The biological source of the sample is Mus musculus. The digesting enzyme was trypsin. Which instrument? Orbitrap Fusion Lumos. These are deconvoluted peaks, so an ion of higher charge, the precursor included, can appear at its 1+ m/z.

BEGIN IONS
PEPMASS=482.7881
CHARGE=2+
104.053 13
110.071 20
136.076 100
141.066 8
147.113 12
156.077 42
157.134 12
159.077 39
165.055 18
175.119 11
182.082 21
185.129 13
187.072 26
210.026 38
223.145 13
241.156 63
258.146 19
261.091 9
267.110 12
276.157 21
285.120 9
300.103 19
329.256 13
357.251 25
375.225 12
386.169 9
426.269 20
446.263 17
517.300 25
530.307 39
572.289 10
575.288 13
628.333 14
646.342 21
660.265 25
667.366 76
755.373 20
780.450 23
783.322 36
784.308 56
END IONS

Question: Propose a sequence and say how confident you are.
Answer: LALHNQIR
How sure: 0.95
Other contenders: -

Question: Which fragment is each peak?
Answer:
110.07  imm(H)
157.13  a2
175.12  y1
185.13  b2
530.31  y4
667.37  y5
780.45  y6

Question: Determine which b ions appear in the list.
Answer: b2.